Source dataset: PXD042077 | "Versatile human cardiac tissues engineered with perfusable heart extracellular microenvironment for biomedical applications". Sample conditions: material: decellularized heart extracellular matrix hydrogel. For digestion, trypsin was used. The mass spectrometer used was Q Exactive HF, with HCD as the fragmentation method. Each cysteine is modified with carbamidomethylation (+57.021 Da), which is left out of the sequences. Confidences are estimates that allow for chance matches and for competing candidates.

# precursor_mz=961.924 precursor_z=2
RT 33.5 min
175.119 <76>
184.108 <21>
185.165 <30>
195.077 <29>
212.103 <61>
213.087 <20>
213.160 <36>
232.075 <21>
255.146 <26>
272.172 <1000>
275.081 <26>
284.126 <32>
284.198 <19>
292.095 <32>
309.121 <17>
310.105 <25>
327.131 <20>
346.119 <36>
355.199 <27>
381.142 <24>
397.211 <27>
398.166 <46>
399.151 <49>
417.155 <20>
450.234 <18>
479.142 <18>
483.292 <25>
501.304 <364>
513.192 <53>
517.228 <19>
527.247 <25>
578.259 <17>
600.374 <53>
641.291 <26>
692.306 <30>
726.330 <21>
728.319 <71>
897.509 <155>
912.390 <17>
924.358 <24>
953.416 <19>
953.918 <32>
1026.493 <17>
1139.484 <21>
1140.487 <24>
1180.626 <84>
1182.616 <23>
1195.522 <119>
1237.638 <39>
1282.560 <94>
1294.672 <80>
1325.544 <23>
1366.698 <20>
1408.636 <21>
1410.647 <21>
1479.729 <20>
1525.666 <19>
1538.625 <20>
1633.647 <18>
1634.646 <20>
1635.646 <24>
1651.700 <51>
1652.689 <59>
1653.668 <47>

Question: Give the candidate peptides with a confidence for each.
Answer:
1. NPDADKSPWCYTTDPR: 99%

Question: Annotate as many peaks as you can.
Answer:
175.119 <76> [y1]
184.108 <21> [a2]
185.165 <30> [unknown]
195.077 <29> [b2-NH3]
212.103 <61> [b2]
213.087 <20> [PD internal]
213.160 <36> [unknown]
232.075 <21> [unknown]
255.146 <26> [y2-NH3]
272.172 <1000> [y2]
275.081 <26> [unknown]
284.126 <32> [PDA internal]
284.198 <19> [unknown]
292.095 <32> [unknown]
309.121 <17> [b3-H2O]
310.105 <25> [b3-NH3]
327.131 <20> [b3]
346.119 <36> [unknown]
355.199 <27> [unknown]
381.142 <24> [b4-NH3]
397.211 <27> [unknown]
398.166 <46> [b4]
399.151 <49> [PDAD internal]
417.155 <20> [unknown]
450.234 <18> [unknown]
479.142 <18> [unknown]
483.292 <25> [unknown]
501.304 <364> [unknown]
513.192 <53> [b5]
517.228 <19> [unknown]
527.247 <25> [PDADK internal]
578.259 <17> [unknown]
600.374 <53> [unknown]
641.291 <26> [b6]
692.306 <30> [unknown]
726.330 <21> [unknown]
728.319 <71> [b7]
897.509 <155> [unknown]
912.390 <17> [y7]
924.358 <24> [unknown]
953.416 <19> [parent-NH3^2]
953.918 <32> [parent-NH3^2 M+1]
1026.493 <17> [unknown]
1139.484 <21> [unknown]
1140.487 <24> [unknown]
1180.626 <84> [unknown]
1182.616 <23> [unknown]
1195.522 <119> [y9]
1237.638 <39> [unknown]
1282.560 <94> [y10]
1294.672 <80> [unknown]
1325.544 <23> [unknown]
1366.698 <20> [unknown]
1408.636 <21> [unknown]
1410.647 <21> [y11]
1479.729 <20> [unknown]
1525.666 <19> [y12]
1538.625 <20> [unknown]
1633.647 <18> [b14-H2O]
1634.646 <20> [b14-NH3]
1635.646 <24> [b14-NH3 M+1]
1651.700 <51> [unknown]
1652.689 <59> [unknown]
1653.668 <47> [unknown]
Probable second peptide in the scan: VLACNAGGPGEPAEVPGTVK (2+), giving b2 213.16, b3 284.20, y5 501.30, y6 600.37, y9 897.51, y12 1180.63, y13 1237.64, y14 1294.67